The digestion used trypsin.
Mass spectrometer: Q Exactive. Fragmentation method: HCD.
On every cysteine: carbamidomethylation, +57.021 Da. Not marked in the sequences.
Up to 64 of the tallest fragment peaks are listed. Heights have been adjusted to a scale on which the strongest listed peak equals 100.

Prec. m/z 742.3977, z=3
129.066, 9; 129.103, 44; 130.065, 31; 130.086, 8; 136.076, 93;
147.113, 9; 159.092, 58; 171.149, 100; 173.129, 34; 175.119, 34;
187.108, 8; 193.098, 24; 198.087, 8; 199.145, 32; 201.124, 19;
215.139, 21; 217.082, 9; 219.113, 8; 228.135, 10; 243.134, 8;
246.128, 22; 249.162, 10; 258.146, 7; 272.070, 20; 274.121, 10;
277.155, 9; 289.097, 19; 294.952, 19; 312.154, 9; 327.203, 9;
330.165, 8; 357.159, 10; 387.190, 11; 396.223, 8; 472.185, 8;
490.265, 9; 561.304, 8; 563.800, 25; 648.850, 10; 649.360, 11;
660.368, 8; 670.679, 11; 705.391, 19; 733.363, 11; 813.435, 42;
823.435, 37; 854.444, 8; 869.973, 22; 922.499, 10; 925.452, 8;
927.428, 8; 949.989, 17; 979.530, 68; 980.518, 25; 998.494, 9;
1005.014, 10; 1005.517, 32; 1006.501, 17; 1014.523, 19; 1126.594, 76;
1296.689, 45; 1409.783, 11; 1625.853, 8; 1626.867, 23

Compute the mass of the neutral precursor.
The m/z less the proton mass (1.00728), all multiplied by 3, is 2224.171 Da.

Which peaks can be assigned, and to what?
171.149 is a2 | 136.076 is immonium Y | 1126.594 is y9 | 979.530 is y8 | 1296.689 is y11 | 129.103 is y1-H2O | 813.435 is y14^2+ | 823.435 is y6 | 173.129 is internal IS-CO | 199.145 is b2 | 1005.517 is y17-NH3^2+ | 563.800 is y9^2+ | 246.128 is internal CI-CO | 869.973 is y15^2+ | 215.139 is internal EL-CO | 705.391 is y12^2+ | 289.097 is internal QC | 201.124 is internal IS | 949.989 is y16^2+ | 1409.783 is y12 | 387.190 is y3-H2O | 274.121 is internal CI | 922.499 is y7 | 648.850 is y11^2+ | 1005.014 is y17-H2O^2+ | 228.135 is internal VQ | 217.082 is internal SE | 312.154 is internal ISE-H2O | 327.203 is b3 | 147.113 is y1 | 490.265 is y8^2+ | 1625.853 is y14 | 660.368 is y5 | 330.165 is internal ISE | 130.086 is y1-NH3 | 243.134 is internal EL | 561.304 is y4 | 258.146 is y2-H2O

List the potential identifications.
VVQCISELGIFGVYVRQ(+0.98)EK (99%)

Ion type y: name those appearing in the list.
y1, y4, y5, y6, y7, y8, y9, y11, y12, y14, y15 and y16.

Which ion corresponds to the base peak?
For m/z 171.149, the assignment is a2: the first 2 residues (VV), charge 1+, minus CO.

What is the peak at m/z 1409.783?
That's y12 at m/z 1409.783, in other words the last 12 residues (LGIFGVYVRQEK), charge 1+.

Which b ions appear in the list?
b2 and b3.